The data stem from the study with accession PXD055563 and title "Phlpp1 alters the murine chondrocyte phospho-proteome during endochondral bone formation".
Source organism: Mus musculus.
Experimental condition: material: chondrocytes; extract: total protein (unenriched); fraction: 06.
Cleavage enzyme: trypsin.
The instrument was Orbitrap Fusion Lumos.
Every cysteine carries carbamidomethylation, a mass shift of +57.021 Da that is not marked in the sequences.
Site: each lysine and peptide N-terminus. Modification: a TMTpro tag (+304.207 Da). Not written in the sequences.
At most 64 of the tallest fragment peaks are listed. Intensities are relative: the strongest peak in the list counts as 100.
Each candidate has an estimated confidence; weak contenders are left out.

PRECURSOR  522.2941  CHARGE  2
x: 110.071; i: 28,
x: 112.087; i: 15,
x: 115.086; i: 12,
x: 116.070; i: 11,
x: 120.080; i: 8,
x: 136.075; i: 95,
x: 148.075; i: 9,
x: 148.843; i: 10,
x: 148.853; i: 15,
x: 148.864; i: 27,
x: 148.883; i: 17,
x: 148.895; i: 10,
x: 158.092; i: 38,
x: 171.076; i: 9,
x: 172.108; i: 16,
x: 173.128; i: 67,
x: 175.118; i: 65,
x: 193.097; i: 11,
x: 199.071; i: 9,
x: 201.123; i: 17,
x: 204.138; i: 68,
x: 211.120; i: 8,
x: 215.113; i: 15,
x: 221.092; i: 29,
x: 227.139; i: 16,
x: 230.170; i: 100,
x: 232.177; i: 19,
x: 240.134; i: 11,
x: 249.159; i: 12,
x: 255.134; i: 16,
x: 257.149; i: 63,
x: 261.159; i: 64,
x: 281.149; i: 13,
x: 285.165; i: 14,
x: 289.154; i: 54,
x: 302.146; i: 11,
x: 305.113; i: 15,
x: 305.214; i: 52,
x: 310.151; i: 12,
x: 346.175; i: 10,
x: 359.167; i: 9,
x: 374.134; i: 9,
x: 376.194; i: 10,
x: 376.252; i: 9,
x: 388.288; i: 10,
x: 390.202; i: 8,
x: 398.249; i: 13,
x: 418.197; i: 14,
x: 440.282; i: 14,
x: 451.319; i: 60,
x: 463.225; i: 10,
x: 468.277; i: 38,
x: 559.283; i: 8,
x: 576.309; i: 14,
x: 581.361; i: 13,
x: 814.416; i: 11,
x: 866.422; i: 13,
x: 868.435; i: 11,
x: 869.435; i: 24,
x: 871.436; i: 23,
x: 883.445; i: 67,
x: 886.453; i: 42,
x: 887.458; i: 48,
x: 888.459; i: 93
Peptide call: YLSGSGR
Probability correct: 98%
Modifications: only the fixed ones
Calculated mass: 1042.5732 Da
Precursor error: +0.4 ppm
Bonds covered: 4 of 6
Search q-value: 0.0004
Source protein: Brefeldin A-inhibited guanine nucleotide-exchange protein 2 (Arfgef2, A2A5R2)
Annotated peaks:
m/z 112.09: imm R-NH3
m/z 136.08: imm Y
m/z 158.09: y1-NH3
m/z 175.12: y1
m/z 215.11: y2-NH3
m/z 302.15: y3-NH3
m/z 305.21: whole tag
m/z 359.17: y4-NH3
m/z 376.19: y4
m/z 440.28: a1
m/z 463.23: y5
m/z 468.28: b1
m/z 559.28: y6-NH3
m/z 576.31: y6
m/z 581.36: b2